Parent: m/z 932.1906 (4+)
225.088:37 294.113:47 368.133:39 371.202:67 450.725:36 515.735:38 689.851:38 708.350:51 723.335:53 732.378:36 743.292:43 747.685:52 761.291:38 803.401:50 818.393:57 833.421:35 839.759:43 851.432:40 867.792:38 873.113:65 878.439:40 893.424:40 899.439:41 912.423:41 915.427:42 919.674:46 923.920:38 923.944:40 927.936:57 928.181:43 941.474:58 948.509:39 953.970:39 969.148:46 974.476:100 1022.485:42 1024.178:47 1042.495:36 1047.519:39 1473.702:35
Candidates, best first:
1. DNNNSNFTWTGASKYNLNGRESIINPGTAM[+15.9949]ASHK (prob. 0.45)
2. DNNNSNFTWTGASKYNLNGRESIINP[+15.9949]GTAMASHK (prob. 0.05)
3. DNNNSNFTW[+15.9949]TGASKYNLNGRESIINPGTAMASHK (prob. 0.05)
Positional isomers that this scan does not fully resolve.
Measured neutral mass: 3724.733 Da
Ions assigned for the first candidate: y3 = 371.202 | y8 = 818.393 | y9-64 = 851.432 | y25(3+) = 878.439 | y9 = 915.427 | prec-17(4+) = 927.936 | prec-17(4+) isotope = 928.181

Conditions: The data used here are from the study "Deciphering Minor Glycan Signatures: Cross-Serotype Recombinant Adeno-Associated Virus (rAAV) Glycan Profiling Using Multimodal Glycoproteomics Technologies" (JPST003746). Recorded for this sample: organism: adeno-associated virus (recombinant vector); material: purified recombinant AAV vector preparation. The digesting enzyme was Asp-N. What were the spectra measured on? timsTOF fleX MALDI-2.